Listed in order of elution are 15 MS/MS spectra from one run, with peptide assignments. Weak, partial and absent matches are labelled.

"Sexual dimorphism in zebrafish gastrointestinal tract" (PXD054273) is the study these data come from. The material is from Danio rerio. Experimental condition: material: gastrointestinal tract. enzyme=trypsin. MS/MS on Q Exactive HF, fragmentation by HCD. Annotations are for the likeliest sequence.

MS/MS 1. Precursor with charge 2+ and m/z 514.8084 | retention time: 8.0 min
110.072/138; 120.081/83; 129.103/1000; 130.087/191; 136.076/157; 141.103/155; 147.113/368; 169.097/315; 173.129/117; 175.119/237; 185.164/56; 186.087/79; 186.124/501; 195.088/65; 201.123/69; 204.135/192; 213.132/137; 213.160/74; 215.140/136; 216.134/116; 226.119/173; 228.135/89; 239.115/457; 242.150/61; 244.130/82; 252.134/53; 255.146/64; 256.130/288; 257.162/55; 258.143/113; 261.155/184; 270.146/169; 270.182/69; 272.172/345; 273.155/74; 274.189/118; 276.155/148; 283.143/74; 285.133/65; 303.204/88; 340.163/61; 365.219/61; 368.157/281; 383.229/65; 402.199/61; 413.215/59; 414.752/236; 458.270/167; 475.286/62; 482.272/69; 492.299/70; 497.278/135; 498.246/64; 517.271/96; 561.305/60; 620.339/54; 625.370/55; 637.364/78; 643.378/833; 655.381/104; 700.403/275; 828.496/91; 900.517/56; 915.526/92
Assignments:
129.10  y1-H2O
130.09  y1-NH3
147.11  y1
173.13  a2
201.12  b2
242.15  b4(2+)
244.13  y2-NH3
252.13  int(PAT-H2O)
261.16  y2
270.15  int(PAT)
383.23  int(PATL)
414.75  y7(2+)
458.27  y8(2+)
475.29  y4
625.37  y6-H2O
637.36  b6-H2O
643.38  y6
655.38  b6
828.50  y7
915.53  y8
Hits: {"LSK[+57.0215]PATLNK": "leaning"}

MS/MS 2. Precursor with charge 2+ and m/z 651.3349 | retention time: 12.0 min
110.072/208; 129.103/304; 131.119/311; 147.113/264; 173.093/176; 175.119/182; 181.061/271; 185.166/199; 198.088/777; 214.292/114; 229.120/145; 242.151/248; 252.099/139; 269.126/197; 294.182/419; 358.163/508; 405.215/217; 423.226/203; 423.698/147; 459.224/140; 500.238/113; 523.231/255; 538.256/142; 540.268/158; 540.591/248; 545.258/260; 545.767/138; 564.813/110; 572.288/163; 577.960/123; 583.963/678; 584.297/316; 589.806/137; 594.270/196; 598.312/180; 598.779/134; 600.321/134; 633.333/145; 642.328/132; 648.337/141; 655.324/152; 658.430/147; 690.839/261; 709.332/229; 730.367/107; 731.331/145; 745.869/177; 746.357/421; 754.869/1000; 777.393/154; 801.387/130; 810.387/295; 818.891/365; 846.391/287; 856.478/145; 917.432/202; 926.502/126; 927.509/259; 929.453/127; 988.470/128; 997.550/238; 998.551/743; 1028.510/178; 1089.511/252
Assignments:
110.07  immonium H
175.12  y1
185.17  a2
423.70  y7(2+)
459.22  y8(2+)
545.26  y10(2+)
642.33  p-H2O(2+)
709.33  y6
846.39  y7
917.43  y8
988.47  y9
1089.51  y10
Hits: {"VLTAAHC[+57.0215]ISSSR": "fairly confident"}

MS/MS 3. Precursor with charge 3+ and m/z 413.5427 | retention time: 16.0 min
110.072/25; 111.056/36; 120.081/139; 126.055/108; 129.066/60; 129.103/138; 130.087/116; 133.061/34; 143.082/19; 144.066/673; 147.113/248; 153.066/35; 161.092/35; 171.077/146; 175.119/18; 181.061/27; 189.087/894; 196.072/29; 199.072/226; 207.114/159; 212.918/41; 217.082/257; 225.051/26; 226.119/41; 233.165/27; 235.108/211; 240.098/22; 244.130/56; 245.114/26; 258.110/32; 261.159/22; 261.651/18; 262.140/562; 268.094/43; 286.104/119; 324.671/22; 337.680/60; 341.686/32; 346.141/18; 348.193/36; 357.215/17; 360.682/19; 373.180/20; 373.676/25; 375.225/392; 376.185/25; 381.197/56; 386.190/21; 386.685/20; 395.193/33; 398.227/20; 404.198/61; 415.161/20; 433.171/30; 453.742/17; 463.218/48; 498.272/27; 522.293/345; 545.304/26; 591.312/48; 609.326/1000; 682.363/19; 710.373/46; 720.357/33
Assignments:
110.07  immonium H
175.12  y1
341.69  y5(2+)
398.23  y6(2+)
453.74  y7-H2O(2+)
498.27  y8(2+)
545.30  y4
682.36  y5
Hits: {"DQAELHE[+57.0215]LAR": "doubtful", "DQAELH[+57.0215]ELAR": "doubtful"}

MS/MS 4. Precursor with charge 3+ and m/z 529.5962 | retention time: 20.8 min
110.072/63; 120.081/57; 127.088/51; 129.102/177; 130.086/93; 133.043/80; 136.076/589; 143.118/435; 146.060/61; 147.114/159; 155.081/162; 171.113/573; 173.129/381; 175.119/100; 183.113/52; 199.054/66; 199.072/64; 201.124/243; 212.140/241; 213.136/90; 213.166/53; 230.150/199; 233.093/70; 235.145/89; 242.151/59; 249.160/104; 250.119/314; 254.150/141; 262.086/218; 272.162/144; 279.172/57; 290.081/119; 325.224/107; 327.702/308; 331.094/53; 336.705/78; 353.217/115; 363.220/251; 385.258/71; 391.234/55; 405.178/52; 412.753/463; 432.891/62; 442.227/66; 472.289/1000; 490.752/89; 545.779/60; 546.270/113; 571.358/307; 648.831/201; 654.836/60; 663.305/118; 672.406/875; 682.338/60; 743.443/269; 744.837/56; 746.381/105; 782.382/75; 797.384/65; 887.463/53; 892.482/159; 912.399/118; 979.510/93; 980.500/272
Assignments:
110.07  immonium H
129.10  y1-H2O
130.09  y1-NH3
136.08  immonium Y
147.11  y1
250.12  a2
442.23  y7(2+)
490.75  y8(2+)
545.78  y9-H2O(2+)
546.27  y9-NH3(2+)
654.84  y11(2+)
746.38  y6
980.50  y8
Hits: {"NYSIQPHGLHYEK isolated at M+1": "tentative"}

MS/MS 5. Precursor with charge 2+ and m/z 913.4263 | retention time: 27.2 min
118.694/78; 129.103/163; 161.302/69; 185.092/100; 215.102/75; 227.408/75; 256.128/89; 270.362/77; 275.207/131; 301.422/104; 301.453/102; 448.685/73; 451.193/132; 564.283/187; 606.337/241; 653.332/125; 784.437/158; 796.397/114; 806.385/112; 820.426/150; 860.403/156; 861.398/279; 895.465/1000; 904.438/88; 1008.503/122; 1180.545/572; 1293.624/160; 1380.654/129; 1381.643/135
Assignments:
129.10  y1-H2O
215.10  b2
275.21  y2
806.39  y15(2+)
904.44  p-H2O(2+)
1008.50  y8
1180.55  y10
1293.62  y11
1380.65  y12
Hits: {"VDSSGSIGDNDFEEVKK": "fairly confident"}

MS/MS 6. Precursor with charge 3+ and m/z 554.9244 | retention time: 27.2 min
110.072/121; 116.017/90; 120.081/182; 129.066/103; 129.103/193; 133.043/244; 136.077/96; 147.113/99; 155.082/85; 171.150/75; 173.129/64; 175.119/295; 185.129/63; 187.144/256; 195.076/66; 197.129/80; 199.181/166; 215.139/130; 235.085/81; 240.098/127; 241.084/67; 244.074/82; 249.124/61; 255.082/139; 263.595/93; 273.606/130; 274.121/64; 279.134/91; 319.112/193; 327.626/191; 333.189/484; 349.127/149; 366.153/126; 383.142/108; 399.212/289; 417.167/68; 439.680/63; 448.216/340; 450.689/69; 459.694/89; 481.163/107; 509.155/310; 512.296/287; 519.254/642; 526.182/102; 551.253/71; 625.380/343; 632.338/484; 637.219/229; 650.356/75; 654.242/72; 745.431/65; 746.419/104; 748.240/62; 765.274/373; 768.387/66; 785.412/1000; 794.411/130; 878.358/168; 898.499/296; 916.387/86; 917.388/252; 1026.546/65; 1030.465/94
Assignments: no assignments
Hits: unassigned

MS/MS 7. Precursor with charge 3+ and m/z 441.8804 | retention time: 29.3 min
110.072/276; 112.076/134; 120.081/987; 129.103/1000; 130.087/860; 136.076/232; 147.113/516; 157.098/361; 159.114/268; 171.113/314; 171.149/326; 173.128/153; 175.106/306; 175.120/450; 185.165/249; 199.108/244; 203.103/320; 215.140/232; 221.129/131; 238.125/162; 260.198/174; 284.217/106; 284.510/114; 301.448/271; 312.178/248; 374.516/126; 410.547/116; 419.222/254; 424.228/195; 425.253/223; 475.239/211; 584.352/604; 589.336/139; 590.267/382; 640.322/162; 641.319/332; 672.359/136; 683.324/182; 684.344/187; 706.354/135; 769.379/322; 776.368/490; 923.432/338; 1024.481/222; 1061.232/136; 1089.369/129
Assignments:
110.07  immonium H
120.08  immonium F
136.08  immonium Y
175.11  a2
175.12  y1
203.10  b2
238.13  y3(2+)
312.18  y2
374.52  y9(3+)
475.24  y3
590.27  y4
776.37  y6
923.43  y7
1024.48  y8
Hits: {"TTPTFSVDYHR": "confident"}

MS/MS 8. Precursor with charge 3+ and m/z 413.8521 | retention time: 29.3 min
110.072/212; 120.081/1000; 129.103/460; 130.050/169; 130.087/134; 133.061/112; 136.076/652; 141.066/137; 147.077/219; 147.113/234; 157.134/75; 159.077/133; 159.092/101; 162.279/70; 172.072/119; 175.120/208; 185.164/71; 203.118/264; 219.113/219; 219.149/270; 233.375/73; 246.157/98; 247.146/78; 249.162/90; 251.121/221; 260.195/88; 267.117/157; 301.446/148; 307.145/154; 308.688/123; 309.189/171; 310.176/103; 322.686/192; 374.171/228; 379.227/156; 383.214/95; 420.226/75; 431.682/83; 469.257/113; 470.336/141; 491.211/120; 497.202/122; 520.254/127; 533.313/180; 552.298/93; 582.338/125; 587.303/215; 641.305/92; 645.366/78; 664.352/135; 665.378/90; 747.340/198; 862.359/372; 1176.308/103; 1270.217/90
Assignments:
110.07  immonium H
120.08  immonium F
175.12  y1
219.15  a2
246.16  y2
247.15  b2
374.17  y6(2+)
383.21  y3
431.68  y7(2+)
497.20  y8(2+)
587.30  y5
747.34  y6
862.36  y7
Hits: {"VFMDC[+57.0215]GFHAR": "confident"}

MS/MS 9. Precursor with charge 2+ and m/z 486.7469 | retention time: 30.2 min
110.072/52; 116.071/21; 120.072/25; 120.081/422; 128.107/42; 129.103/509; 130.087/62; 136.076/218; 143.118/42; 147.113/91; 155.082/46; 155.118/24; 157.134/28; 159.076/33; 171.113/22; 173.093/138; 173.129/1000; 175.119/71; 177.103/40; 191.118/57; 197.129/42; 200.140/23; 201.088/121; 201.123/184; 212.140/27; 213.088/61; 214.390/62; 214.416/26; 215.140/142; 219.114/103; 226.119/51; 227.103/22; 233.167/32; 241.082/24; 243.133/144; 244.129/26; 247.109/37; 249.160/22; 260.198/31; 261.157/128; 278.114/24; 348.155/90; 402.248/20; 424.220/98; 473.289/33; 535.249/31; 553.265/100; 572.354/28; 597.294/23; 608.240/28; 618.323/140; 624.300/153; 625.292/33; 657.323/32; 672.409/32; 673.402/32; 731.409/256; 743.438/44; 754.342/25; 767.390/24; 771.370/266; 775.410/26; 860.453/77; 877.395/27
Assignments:
120.08  immonium F
129.10  y1-H2O
130.09  y1-NH3
136.08  immonium Y
147.11  y1
173.09  int(AE-CO)
173.13  a2
191.12  int(FA-CO)
201.09  int(AE)
201.12  b2
219.11  int(FA)
244.13  y2-NH3
261.16  y2
278.11  int(YN)
348.16  int(FAE)
424.22  y3
535.25  y4-H2O
553.27  y4
624.30  y5
754.34  y6-NH3
771.37  y6
Hits: {"SIFAEYNK isolated at M+1": "confident"}

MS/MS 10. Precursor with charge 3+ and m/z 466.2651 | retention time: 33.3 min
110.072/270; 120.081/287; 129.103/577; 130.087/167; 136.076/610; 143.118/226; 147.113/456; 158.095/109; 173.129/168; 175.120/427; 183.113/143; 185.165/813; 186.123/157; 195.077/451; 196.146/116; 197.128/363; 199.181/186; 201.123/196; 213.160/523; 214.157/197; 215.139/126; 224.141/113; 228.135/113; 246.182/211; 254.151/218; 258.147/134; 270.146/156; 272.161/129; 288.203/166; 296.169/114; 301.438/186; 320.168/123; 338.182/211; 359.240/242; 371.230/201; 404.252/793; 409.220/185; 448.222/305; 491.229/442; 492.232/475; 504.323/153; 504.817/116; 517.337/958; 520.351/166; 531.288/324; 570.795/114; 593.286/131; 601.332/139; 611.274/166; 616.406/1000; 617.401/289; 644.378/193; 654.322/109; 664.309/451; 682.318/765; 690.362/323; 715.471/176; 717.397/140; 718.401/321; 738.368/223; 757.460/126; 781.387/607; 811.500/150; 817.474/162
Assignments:
110.07  immonium H
129.10  y1-H2O
130.09  y1-NH3
147.11  y1
173.13  a2
183.11  b2-H2O
201.12  b2
246.18  y2
254.15  int(LSA-H2O)
258.15  int(SAV)
272.16  int(LSA)
320.17  b3-H2O
338.18  b3
371.23  int(VLSA)
404.25  y4
409.22  b4
517.34  y5
611.27  b6
616.41  y6
654.32  a7
664.31  b7-H2O
682.32  b7
715.47  y7
781.39  b8
Hits: {"LSHAN[+0.9840]SAVVLSAVK": "fairly confident"}

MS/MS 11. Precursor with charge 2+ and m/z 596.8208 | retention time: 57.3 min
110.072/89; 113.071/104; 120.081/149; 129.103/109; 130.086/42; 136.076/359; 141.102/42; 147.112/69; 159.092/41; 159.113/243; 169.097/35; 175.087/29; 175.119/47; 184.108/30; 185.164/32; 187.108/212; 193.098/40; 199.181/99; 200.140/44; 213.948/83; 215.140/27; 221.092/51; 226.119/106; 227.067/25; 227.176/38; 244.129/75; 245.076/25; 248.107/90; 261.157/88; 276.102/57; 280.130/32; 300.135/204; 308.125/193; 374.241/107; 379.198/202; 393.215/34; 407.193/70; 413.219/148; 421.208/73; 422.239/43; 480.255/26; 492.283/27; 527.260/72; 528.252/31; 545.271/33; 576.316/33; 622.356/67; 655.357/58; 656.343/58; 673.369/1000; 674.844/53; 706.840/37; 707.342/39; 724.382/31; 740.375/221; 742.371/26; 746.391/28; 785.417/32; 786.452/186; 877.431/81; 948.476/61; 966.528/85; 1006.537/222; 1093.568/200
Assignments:
129.10  y1-H2O
130.09  y1-NH3
136.08  immonium Y
147.11  y1
159.09  immonium W
159.11  a2
169.10  b2-H2O
187.11  b2
193.10  int(GY-CO)
221.09  int(GY)
226.12  b3-H2O
244.13  b3
261.16  y2
300.14  int(PW[+15.9949])
308.13  int(SGY)
374.24  y3
379.20  a4
407.19  b4
413.22  int(IPW[+15.9949])
421.21  int(SGYI)
527.26  int(PW[+15.9949]IN)
576.32  y4
656.34  y5-NH3
673.37  y5
786.45  y6
1006.54  y8
1093.57  y9
Hits: {"VSGYIPW[+15.9949]INK": "leaning"}

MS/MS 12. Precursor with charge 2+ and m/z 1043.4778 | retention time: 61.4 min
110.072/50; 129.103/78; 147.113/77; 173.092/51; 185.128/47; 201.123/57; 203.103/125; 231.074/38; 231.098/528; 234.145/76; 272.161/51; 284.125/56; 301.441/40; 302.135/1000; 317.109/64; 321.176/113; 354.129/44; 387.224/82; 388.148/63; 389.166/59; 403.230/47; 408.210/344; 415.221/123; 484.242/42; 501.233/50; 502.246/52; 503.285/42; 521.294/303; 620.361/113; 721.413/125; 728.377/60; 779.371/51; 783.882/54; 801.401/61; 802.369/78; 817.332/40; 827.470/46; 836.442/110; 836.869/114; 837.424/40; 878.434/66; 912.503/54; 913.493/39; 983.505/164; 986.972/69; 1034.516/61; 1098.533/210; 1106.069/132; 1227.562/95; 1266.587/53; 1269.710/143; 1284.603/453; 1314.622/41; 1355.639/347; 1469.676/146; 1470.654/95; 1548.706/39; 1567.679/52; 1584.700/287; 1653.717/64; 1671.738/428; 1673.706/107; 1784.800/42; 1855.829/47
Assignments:
129.10  y1-H2O
147.11  y1
185.13  int(AL)
201.12  int(LS)
203.10  a2
231.10  b2
234.15  y2
272.16  int(ALS)
284.13  b3-H2O
302.14  b3
317.11  int(SN[+0.9840]N)
321.18  y3
387.22  a4
388.15  int(SN[+0.9840]NA)
408.21  y4
415.22  b4
484.24  b5-H2O
502.25  b5
503.29  y5-H2O
521.29  y5
620.36  y6
721.41  y7
802.37  b8
836.44  y8
983.51  y9
1098.53  y10
1227.56  y11
1266.59  y12-H2O
1284.60  y12
1355.64  y13
1469.68  y14
1567.68  y15-NH3
1584.70  y15
1653.72  y16-H2O
1671.74  y16
1784.80  y17
1855.83  y18
Hits: {"TEALSN[+0.9840]NAGEDFDTVLSSSK": "fairly confident", "TEALSNN[+0.9840]AGEDFDTVLSSSK": "doubtful"}

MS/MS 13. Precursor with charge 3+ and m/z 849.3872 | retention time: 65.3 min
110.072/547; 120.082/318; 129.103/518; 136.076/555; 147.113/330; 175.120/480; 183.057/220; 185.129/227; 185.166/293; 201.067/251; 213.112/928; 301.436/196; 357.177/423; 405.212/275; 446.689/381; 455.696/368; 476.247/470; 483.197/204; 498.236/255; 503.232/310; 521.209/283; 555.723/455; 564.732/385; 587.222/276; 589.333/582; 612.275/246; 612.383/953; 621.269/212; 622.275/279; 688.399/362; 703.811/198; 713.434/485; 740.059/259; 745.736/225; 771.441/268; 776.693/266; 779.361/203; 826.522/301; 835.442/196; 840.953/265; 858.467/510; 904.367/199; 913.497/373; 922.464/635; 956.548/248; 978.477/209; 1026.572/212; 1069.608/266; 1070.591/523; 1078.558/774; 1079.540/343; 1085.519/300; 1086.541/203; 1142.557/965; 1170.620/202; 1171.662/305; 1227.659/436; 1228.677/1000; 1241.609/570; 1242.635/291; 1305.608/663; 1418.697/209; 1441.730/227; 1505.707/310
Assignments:
110.07  immonium H
136.08  immonium Y
175.12  y1
405.21  y3
476.25  y4
521.21  b8(2+)
555.72  b9-H2O(2+)
564.73  b9(2+)
589.33  y5
612.28  b10-H2O(2+)
621.27  b10(2+)
688.40  y6
771.44  y7-CH4SO
776.69  y20(3+)
835.44  y7
858.47  y8-CH4SO
904.37  b7
922.46  y8
1078.56  y10-CH4SO
1085.52  y9
1142.56  y10
1241.61  y11-CH4SO
1305.61  y11
1418.70  y12
1441.73  y13-CH4SO
1505.71  y13
Hits: {"W[+31.9898]GNHYDVHSLYGYSM[+15.9949]VLATER": "leaning"}

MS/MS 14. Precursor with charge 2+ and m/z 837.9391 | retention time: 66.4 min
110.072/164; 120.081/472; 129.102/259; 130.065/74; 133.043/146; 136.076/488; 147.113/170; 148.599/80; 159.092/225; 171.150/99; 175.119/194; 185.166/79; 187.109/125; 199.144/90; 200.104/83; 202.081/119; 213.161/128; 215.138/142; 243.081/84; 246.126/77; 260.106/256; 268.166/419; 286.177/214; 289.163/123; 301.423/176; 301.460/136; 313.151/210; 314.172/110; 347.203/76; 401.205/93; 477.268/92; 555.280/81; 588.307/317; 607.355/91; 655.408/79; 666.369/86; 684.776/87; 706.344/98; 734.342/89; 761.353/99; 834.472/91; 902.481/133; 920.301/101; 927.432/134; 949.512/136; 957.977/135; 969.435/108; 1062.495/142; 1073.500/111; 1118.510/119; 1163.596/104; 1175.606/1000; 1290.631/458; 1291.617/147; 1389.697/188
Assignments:
120.08  immonium F
171.15  int(VV-CO)
175.12  y1
185.17  int(VL-CO)
187.11  b2
199.14  int(VV)
213.16  int(VL)
268.17  b3-H2O
286.18  b3
314.17  int(VVD)
347.20  y3
401.21  int(SVVD)
588.31  y10(2+)
607.36  y5
834.47  y7
949.51  y8
1163.60  b11-H2O
1175.61  y10
1290.63  y11
1389.70  y12
Hits: {"VSVVDPEN[+0.9840]QVLFTAR": "fairly confident"}

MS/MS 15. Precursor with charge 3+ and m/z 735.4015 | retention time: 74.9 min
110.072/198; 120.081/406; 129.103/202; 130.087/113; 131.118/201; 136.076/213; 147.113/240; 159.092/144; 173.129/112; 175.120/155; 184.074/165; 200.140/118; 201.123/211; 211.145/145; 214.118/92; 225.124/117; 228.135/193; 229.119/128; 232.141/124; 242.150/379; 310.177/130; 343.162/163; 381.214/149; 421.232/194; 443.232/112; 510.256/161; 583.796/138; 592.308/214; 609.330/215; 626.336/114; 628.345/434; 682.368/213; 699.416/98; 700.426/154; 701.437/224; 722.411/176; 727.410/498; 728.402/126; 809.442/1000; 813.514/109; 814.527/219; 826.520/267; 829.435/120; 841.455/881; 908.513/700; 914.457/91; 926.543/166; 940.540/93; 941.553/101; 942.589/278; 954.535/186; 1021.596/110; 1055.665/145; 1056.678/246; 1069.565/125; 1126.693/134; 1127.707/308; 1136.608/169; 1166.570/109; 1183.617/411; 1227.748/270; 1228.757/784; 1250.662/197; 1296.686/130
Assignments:
129.10  y1-H2O
130.09  y1-NH3
136.08  immonium Y
147.11  y1
173.13  int(TV-CO)
200.14  int(NI-CO)
201.12  int(TV)
214.12  int(VN)
228.14  int(NI)
229.12  int(DL)
310.18  y2
343.16  int(IND)
381.21  y3
421.23  b8(2+)
510.26  y4
583.80  b11-NH3(2+)
592.31  b11(2+)
609.33  y5
628.35  b6
699.42  a7
722.41  y6
727.41  b7
809.44  y7
841.46  b8
908.51  y8
926.54  a9
954.54  b9
1021.60  y9
1136.61  y10
1166.57  b11-NH3
1183.62  b11
1250.66  y11
1296.69  b12
Hits: {"SSRPTVVNINDLVSLVEAYK": "confident"}